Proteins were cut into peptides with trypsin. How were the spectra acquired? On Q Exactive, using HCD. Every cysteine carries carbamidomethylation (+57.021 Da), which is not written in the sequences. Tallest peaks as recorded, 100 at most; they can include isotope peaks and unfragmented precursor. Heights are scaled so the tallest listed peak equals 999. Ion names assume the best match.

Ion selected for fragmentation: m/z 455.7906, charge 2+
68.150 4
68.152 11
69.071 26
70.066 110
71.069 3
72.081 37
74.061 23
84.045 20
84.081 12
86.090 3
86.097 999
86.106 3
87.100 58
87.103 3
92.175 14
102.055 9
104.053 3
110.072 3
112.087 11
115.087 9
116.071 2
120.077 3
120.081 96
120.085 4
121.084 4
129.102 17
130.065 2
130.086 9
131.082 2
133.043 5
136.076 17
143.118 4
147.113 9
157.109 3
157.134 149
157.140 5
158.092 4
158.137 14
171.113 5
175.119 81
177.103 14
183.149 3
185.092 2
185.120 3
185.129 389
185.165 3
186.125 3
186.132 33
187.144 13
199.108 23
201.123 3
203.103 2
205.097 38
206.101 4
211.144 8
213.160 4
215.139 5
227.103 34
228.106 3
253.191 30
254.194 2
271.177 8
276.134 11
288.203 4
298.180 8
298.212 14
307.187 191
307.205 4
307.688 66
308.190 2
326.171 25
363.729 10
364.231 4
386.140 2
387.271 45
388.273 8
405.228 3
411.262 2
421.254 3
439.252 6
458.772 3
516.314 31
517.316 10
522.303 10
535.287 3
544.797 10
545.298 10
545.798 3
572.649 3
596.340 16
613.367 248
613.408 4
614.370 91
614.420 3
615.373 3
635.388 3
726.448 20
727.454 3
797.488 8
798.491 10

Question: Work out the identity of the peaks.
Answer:
- immonium L/I, 86.097
- b2, 185.129
- y5, 613.367
- y5^2+, 307.187
- a2, 157.134
- immonium P, 70.066
- y5 isotope, 614.370
- y1, 175.119
- y5^2+ isotope, 307.688
- immonium L/I isotope, 87.100
- y3, 387.271
- immonium V, 72.081
- PE internal, 227.103
- b2 isotope, 186.132
- y4, 516.314
- PEV internal, 326.171
- PE-CO internal, 199.108
- immonium E-H2O, 84.045
- y6, 726.448
- y5-NH3, 596.340
- a2 isotope, 158.137
- b3, 298.212
- immonium R-NH3, 112.087
- y6^2+, 363.729
- y4 isotope, 517.316
- immonium E, 102.055
- y2-NH3, 271.177
- y7, 797.488
- y5-H2O^2+, 298.180
- y3 isotope, 388.273
- IP internal, 211.144
- IPEV internal, 439.252
- y1-NH3, 158.092
- y2, 288.203
- y6^2+ isotope, 364.231
- VL internal, 213.160
- immonium P isotope, 71.069
- IP-CO internal, 183.149
- PE internal isotope, 228.106
- y6 isotope, 727.454
- y5 2nd isotope, 615.373
- VL-CO internal, 185.165
- y1-H2O, 157.109
- y5^2+ 2nd isotope, 308.190

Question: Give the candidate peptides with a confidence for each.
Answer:
1. IAIPEVLR (confident, 99%)